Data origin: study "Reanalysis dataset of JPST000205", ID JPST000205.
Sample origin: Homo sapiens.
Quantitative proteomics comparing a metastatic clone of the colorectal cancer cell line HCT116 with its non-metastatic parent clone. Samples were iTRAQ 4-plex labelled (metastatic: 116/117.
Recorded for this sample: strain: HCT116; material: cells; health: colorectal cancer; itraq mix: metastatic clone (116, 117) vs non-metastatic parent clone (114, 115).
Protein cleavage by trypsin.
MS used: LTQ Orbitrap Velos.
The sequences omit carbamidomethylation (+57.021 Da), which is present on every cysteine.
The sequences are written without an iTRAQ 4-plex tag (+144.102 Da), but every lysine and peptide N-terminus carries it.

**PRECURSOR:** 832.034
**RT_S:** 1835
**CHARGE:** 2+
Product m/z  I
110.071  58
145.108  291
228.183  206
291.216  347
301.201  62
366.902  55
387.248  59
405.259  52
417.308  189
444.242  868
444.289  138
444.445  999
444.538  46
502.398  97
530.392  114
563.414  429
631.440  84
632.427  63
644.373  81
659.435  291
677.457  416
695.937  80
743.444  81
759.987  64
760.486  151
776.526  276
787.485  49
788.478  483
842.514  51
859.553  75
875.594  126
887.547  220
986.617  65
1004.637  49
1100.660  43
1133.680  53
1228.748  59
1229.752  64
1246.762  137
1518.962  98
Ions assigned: y1 +K 291.216, y2 +K 563.414, y3 +N 677.457, y4 +V 776.526, y5 +V 875.594, y6 +E 1004.637, y7 +E 1133.680, y8 +L 1246.762, b1 +K 417.308, b2 +L 530.392, b3 +E 659.435, b4 +E 788.478, b5 +V 887.547, b6 +V 986.617, b7 +N 1100.660, y8-H2O 1228.748, a2 502.398, a3 631.440, a4 760.486, a5 859.553, int. NK 387.248, whole tag 145.108, y8-H2O iso1 1229.752
Suggested sequence: KLEEVVNKK
Assignment confidence: 99%
Modified residues: only the fixed ones
Elemental formula: C64[13C]12H135N17[15N]4O19
Monoisotopic mass: 1662.0527 Da
Explained intensity: 57%
Protein: Zinc finger CCCH domain-containing protein 15 (ZC3H15, Q8WU90)
Protein positions: 157-165
Taxon: Homo sapiens
Order taken from the database: none